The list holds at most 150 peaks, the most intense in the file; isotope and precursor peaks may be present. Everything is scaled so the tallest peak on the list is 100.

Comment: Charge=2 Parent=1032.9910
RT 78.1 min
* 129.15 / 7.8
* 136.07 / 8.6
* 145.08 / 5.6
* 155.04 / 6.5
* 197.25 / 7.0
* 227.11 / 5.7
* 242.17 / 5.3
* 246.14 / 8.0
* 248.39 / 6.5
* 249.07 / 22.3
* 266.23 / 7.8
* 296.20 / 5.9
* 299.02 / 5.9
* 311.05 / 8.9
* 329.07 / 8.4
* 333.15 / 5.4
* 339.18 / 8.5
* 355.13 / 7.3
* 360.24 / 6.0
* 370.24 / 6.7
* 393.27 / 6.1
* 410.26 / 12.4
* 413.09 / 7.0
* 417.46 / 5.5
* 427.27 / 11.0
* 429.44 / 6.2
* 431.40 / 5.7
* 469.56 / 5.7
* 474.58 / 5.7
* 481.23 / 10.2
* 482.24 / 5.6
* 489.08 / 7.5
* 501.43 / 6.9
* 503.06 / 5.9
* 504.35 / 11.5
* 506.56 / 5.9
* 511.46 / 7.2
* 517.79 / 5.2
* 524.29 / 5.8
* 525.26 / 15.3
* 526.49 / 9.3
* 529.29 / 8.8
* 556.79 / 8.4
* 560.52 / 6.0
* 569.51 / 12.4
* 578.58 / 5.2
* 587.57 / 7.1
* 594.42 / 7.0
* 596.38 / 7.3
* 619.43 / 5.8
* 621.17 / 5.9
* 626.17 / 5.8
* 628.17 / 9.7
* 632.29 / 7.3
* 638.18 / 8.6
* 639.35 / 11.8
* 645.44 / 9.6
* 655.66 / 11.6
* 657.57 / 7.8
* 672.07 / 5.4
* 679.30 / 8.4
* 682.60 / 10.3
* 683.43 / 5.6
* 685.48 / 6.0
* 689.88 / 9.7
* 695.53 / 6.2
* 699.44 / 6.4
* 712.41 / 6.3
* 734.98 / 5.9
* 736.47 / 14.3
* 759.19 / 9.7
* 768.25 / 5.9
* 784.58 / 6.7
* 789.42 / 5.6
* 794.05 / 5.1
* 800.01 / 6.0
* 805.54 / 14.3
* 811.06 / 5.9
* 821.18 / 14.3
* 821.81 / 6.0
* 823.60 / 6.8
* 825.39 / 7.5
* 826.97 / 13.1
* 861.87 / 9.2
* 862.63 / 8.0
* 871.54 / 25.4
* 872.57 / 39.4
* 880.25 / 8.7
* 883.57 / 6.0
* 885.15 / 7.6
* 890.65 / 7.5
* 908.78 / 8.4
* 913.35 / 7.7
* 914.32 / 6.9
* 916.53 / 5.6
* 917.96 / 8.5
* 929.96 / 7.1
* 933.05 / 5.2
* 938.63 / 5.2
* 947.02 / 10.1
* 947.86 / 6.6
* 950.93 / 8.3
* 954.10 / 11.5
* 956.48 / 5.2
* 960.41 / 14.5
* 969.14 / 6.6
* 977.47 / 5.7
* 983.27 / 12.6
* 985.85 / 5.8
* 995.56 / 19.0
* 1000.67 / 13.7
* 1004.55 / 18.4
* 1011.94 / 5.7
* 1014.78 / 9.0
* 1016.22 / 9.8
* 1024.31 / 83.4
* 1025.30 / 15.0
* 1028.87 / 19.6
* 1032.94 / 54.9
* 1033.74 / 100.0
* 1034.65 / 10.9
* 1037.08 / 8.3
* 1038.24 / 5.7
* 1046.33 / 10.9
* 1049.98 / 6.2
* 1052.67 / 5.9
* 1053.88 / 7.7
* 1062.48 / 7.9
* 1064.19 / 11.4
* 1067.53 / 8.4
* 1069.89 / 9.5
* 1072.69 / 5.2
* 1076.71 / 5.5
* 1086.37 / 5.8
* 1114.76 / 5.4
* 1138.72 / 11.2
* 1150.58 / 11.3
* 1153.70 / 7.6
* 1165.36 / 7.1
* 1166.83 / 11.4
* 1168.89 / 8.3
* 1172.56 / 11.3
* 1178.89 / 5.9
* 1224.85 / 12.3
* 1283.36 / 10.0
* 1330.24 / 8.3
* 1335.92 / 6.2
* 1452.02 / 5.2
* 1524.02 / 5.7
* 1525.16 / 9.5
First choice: QHFELGEATGLMDFEAAAK 0.99
Modifications: none
Calculated mass: 2063.9622 Da
Bond coverage: 8 of 18
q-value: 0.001
Taxon: Methylorubrum extorquens
Precursor neutral mass: 2063.967 Da
Residues whose order the peaks leave open: F3-E4, T9-E15, A16-K19
Peak assignments: b2-H2O at 248.39 | b2 at 266.23 | y4 at 360.24 | b4-H2O at 524.29 | b4-NH3 at 525.26 | y6-NH3 at 619.43 | b5 at 655.66 | b6-NH3 at 695.53 | b6 at 712.41 | b7-H2O at 823.60 | y18²⁺ at 969.14 | y9 or b9-H2O at 995.56 | precursor-H2O²⁺ at 1024.31 | y11 at 1153.70 | b11-NH3 at 1166.83 | y12 at 1224.85 | y13-H2O at 1335.92 | y15 at 1524.02

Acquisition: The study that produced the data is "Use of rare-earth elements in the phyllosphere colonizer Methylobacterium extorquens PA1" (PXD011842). Species: Methylorubrum extorquens PA1. Sample conditions: strain: PA1; material: bacterial cells. Protein digestion was performed with trypsin. Instrument: Orbitrap Fusion; fragmentation: HCD. Fragment masses are of low resolution, good to about 0.5 m/z.